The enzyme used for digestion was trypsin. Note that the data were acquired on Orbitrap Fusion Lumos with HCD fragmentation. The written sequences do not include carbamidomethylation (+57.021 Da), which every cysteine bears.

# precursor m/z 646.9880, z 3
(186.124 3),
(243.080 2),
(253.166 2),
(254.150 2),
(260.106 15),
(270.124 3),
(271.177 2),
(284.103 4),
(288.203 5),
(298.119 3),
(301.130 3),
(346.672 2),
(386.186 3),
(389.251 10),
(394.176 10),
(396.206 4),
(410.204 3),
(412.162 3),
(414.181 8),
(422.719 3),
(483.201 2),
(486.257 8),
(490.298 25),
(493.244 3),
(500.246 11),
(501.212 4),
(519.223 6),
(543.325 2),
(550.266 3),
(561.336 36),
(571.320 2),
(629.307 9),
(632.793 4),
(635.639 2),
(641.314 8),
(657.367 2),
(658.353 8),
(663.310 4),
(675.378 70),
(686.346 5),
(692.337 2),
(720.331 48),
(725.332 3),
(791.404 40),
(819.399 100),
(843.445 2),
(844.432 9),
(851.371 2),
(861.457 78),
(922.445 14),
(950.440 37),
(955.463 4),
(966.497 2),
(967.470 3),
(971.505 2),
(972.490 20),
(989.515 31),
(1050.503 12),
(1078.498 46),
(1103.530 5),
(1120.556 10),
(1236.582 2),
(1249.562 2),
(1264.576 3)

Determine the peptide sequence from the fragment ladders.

Converting the precursor at m/z 646.9880 (3+) to neutral mass gives 1937.942 Da.

Reading from the C-terminal end, the y series starts at water plus a proton (19.018):
y2 288.203: +269.185 = a gap, perhaps L/I + R
y3 389.251: +101.048 = T
y4 490.298: +101.047 = T
y5 561.336: +71.038 = A
y6 675.378: +114.042 = N
y7 861.457: +186.079 = W
y8 989.515: +128.058 = Q
y9 1120.556: +131.041 = M
Step from the last y ion to MH+: 818.39 = residues left unassigned

With a proton (1.007) as the starting point, the b ladder from the N-terminus reads:
b ion 500.246: +499.239 = residues left unassigned
b ion 663.310: +163.064 = Y
b ion 720.331: +57.021 = G
b ion 819.399: +99.068 = V
b ion 950.440: +131.041 = M
b ion 1078.498: +128.058 = Q
b ion 1264.576: +186.078 = W

Result: [499.239]YGVMQWNATT[269.185], incomplete where a mass is shown.

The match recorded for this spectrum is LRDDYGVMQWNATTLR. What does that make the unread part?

The gap of 499.239 is LRDD, calculated 499.239.
The gap of 269.185 is LR, calculated 269.185.
Peptide mass: 1937.942 Da (calculated).

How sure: high, 99%
Ions assigned:
186.12,y3-H2O++
253.17,b2-NH3
260.11,internal-MQ
271.18,y2-NH3
288.20,y2
301.13,internal-WN
389.25,y3
410.20,b7++
422.72,y7-NH3++
486.26,y8-H2O++
490.30,y4
500.25,b4
543.33,y5-H2O
561.34,y5
632.79,b10++
641.31,precursor-NH3+++
657.37,y6-H2O
658.35,y6-NH3
663.31,b5
675.38,y6
692.34,a6
720.33,b6
725.33,b12++
791.40,a7
819.40,b7
843.45,y7-H2O
844.43,y7-NH3
861.46,y7
922.45,a8
950.44,b8
971.51,y8-H2O
972.49,y8-NH3
989.52,y8
1050.50,a9
1078.50,b9
1103.53,y9-NH3
1120.56,y9
1236.58,a10
1264.58,b10